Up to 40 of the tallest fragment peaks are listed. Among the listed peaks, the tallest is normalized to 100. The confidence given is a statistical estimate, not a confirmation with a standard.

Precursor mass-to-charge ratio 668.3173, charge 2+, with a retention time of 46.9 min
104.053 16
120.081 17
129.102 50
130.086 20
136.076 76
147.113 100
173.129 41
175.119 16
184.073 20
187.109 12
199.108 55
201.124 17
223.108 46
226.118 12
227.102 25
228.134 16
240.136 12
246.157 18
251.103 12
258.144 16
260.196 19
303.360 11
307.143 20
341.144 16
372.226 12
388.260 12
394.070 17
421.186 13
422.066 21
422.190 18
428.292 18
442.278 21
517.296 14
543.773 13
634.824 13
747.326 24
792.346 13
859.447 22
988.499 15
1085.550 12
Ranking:
1. YSPENLDEQIK, probable, 90%
Mods: none
Molecular formula: C58H90N14O22
Calculated mass: 1334.6354 Da
Error: -11.5 ppm
Bond coverage: 7 of 10
Source protein: Acyl-CoA dehydrogenase family member 9 (ACAD9, A0ABI7WV79)
Residues: 589-599
Protein's organism: Felis catus
Precursor neutral mass: 1334.620 Da
Order not shown by the fragments: Y1-S2, N5-D7
Ion assignments:
129.102	y1-H2O
130.086	y1-NH3
136.076	Y immonium
147.113	y1
223.108	a2
251.103	b2
260.196	y2
341.144	internal-PEN
388.260	y3
517.296	y4
859.447	y7
988.499	y8
1085.550	y9

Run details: The origin of the sample is Felis catus. Conditions of this sample: material: brain tissue; health: healthy. Enzymatic digestion was performed using trypsin. Spectra were acquired by HCD fragmentation; the instrument was Q Exactive HF.